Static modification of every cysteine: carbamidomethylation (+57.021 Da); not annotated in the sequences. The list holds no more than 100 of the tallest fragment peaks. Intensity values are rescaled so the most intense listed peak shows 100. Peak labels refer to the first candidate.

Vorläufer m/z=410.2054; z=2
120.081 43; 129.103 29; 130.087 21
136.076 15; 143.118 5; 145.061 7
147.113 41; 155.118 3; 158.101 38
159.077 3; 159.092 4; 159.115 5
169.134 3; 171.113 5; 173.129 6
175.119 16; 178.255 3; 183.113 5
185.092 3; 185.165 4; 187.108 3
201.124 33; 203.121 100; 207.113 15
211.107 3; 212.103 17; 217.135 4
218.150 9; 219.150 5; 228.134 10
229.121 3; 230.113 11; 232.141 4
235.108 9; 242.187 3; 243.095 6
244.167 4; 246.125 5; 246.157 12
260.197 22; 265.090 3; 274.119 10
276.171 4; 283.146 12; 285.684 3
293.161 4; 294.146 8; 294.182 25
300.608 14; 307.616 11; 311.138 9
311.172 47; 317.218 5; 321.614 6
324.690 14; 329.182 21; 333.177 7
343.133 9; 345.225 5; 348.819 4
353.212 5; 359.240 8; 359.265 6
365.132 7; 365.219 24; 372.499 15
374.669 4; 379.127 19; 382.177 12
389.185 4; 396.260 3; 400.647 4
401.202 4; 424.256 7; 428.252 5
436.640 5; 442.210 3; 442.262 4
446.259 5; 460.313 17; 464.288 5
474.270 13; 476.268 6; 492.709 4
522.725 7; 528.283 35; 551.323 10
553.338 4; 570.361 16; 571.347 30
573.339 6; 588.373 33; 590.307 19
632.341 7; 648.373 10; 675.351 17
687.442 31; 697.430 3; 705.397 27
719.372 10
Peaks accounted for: {"imm(F)": 120.081, "y1-H2O": 129.103, "y1-NH3": 130.087, "imm(Y)": 136.076, "b2": 145.061, "y1": 147.113, "b3-H2O": 274.119, "y2-H2O": 276.171, "y2": 294.182, "y3": 365.219, "parent-H2O^2+": 401.202, "y4": 528.283, "y5": 675.351}
Sequence: GSFYAFK
P(correct): 99%
Modifications: none; Explained intensity: 23%; Measured neutral mass: 818.396 Da

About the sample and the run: The biological material was derived from Moorella thermoacetica ATCC 39073. The sample: strain: ATCC 39073. The proteins had been digested by trypsin. MS instrument: Orbitrap Fusion Lumos | fragmentation: HCD.